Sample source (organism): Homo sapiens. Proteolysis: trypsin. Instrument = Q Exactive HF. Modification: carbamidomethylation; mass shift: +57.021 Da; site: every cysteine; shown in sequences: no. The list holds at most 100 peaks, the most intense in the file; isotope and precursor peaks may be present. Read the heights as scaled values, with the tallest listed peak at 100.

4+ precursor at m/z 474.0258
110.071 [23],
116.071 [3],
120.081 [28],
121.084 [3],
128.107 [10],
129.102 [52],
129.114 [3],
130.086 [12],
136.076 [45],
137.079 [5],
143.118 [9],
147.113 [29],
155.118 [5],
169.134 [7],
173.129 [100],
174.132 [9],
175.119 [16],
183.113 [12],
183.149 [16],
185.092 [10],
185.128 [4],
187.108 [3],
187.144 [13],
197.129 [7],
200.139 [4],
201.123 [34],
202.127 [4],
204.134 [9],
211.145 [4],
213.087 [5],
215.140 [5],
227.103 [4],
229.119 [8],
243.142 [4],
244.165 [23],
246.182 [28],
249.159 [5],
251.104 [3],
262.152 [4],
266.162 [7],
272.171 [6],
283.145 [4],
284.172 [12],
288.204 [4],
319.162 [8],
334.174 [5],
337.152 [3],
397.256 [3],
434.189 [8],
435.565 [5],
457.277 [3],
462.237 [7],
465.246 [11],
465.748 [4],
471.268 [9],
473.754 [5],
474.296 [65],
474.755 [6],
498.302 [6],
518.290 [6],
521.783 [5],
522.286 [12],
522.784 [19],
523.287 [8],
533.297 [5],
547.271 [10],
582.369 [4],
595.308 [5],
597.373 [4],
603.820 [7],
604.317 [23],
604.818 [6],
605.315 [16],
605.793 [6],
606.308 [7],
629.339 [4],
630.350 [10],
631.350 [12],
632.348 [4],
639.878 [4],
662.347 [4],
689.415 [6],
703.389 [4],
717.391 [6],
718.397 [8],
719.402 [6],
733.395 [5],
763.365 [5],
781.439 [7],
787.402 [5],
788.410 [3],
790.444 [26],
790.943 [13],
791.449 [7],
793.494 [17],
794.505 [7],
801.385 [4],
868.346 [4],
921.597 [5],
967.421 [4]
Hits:
1. ISISDVDNKKPVVTIHK - 0.99
Modifications: none | Precursor error: +0.5 ppm | Share of listed intensity explained: 37% | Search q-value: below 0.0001 | Source protein: FRAS1-related extracellular matrix protein 2 (FREM2, Q5SZK8) | Protein positions: 1524-1540
Ion assignments: 110.071 -> imm. H | 129.102 -> y1-18 | 130.086 -> y1-17 | 147.113 -> y1 | 173.129 -> a2 | 174.132 -> a2 13C | 183.113 -> b2-18 | 201.123 -> b2 | 202.127 -> b2 13C | 266.162 -> y2-18 | 284.172 -> y2 | 397.256 -> y3 | 498.302 -> y4 | 582.369 -> y10^2 | 597.373 -> y5 | 639.878 -> y11^2 | 689.415 -> y12^2 | 781.439 -> y14-18^2 | 790.444 -> y14^2 | 790.943 -> y14^2 13C | 791.449 -> y14^2 13C2 | 793.494 -> y7 | 921.597 -> y8